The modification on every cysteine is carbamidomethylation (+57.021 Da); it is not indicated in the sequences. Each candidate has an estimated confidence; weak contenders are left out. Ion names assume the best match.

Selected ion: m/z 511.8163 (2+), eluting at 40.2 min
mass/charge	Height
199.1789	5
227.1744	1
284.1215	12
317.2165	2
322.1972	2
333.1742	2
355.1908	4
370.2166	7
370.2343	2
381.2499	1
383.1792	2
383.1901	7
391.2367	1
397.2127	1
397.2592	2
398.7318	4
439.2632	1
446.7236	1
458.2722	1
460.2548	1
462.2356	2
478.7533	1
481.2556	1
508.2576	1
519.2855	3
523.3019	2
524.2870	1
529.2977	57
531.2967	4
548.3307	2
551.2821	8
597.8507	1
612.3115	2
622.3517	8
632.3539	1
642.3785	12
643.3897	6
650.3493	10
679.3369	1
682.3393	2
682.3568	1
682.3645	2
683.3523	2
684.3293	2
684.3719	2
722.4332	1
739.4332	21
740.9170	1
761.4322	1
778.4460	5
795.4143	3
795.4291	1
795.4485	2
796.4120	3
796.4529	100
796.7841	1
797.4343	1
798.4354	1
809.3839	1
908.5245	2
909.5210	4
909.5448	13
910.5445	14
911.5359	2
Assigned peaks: 199.1789 is a_2, 227.1744 is b_2, 284.1215 is int. PDA, 317.2165 is y_3, 370.2166 is y_7 2+, 381.2499 is b_4, 383.1901 is int. PDAV, 398.7318 is y_8 2+, 529.2977 is y_5, 642.3785 is y_6, 739.4332 is y_7, 778.4460 is y_8-H2O, 796.4529 is y_8, 909.5448 is y_9, 910.5445 is y_9 iso1
Top hit: IIGPLPDAVK
Certainty: confident
Close rivals: n/a
Mods: none
Molecular formula: C48H83N11O13
Calculated monoisotopic mass: 1021.6172 Da
Precursor mass error: +0.8 ppm
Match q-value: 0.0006
Protein match: SCP2 domain-containing protein (NEF87_003517, A0ABY6HWK6)
Residues: 115-124
Species: Candidatus Lokiarchaeum

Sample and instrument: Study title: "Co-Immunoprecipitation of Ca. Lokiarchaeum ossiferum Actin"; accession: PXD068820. Species sampled: Candidatus Lokiarchaeum ossiferum. Experimental condition: material: formaldehyde-crosslinked cell lysate; treatment: IgG beads (control); extract: immunoprecipitation, on-bead digest. Digested with trypsin. These spectra were measured on timsTOF HT.